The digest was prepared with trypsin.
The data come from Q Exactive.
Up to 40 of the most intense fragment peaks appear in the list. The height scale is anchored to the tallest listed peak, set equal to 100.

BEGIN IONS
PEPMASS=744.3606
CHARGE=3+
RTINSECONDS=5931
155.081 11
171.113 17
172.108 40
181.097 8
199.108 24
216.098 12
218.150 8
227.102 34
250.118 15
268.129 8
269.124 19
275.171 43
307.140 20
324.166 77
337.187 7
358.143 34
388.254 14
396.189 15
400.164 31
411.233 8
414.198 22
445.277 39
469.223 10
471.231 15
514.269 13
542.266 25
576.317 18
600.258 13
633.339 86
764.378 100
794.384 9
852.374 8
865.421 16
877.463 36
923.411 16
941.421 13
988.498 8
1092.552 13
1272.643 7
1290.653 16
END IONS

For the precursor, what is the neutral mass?
With 1.00728 as the proton mass, (m/z − 1.00728) × 3 = 2230.060 Da.

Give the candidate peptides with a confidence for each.
* GGPGMPEMLAPTSQIMGMGLGAK (high)

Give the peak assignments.
y8	764.378
y7	633.339
y3	275.171
y5	445.277
y9	877.463
int(PE)	227.102
int(MPE)	358.143
b5	400.164
int(PEMLA)	542.266
int(PT)	199.108
int(PTSQ)	414.198
b4	269.124
y6	576.317
int(GL)	171.113
b10-H2O	923.411
y13	1290.653
y4	388.254
y11	1092.552
b10	941.421
int(SQ)	216.098
int(GP)	155.081
y10-NH3	988.498
b9-H2O	852.374
y2	218.150
int(PT-H2O)	181.097
y13-H2O	1272.643

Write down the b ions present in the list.
b4, b5 and b10.

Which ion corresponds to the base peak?
The peak at m/z 764.378 is the ion y8, which here means the last 8 residues (MGMGLGAK), charge 1+.